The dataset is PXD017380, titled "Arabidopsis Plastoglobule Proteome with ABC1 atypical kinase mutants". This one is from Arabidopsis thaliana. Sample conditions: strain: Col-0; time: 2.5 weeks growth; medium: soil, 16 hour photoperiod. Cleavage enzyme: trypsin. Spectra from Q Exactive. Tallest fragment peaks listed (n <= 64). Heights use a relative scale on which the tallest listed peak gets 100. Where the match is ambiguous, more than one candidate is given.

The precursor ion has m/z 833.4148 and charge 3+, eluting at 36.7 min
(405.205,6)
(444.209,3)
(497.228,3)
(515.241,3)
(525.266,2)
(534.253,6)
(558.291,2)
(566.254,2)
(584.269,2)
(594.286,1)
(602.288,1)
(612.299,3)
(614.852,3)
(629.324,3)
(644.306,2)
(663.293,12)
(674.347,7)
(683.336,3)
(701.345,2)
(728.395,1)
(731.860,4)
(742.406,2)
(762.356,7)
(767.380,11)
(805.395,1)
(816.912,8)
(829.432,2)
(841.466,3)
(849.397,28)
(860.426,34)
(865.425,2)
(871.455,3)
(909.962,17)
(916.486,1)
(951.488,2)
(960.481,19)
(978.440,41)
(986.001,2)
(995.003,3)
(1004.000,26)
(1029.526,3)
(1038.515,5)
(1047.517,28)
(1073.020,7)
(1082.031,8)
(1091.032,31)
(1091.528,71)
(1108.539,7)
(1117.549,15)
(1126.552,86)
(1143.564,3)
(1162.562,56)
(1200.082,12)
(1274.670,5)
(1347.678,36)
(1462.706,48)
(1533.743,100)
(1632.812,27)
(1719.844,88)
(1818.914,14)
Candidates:
  VFASSSTVSVADK[Carbamidomethyl]AIESVEETER (likely)
Fragment annotation:
(405.205,6) = ?
(444.209,3) = ?
(497.228,3) = ?
(515.241,3) = ?
(525.266,2) = ?
(534.253,6) = y4+
(558.291,2) = ?
(566.254,2) = ?
(584.269,2) = ?
(594.286,1) = ?
(602.288,1) = ?
(612.299,3) = ?
(614.852,3) = ?
(629.324,3) = ?
(644.306,2) = ?
(663.293,12) = y5+
(674.347,7) = y11++
(683.336,3) = ?
(701.345,2) = ?
(728.395,1) = ?
(731.860,4) = y12++
(742.406,2) = ?
(762.356,7) = ?
(767.380,11) = y13++
(805.395,1) = ?
(816.912,8) = y14++
(829.432,2) = ?
(841.466,3) = ?
(849.397,28) = y7+
(860.426,34) = y15++
(865.425,2) = ?
(871.455,3) = ?
(909.962,17) = y16++
(916.486,1) = ?
(951.488,2) = y17-H2O++
(960.481,19) = y17++
(978.440,41) = y8+
(986.001,2) = ?
(995.003,3) = y18-H2O++
(1004.000,26) = y18++
(1029.526,3) = ?
(1038.515,5) = b20-H2O++
(1047.517,28) = b20++
(1073.020,7) = ?
(1082.031,8) = y20-H2O++
(1091.032,31) = y20++
(1091.528,71) = y9+
(1108.539,7) = ?
(1117.549,15) = y21-H2O++
(1126.552,86) = y21++
(1143.564,3) = ?
(1162.562,56) = y10+
(1200.082,12) = y22++
(1274.670,5) = ?
(1347.678,36) = y11+
(1462.706,48) = y12+
(1533.743,100) = y13+
(1632.812,27) = y14+
(1719.844,88) = y15+
(1818.914,14) = y16+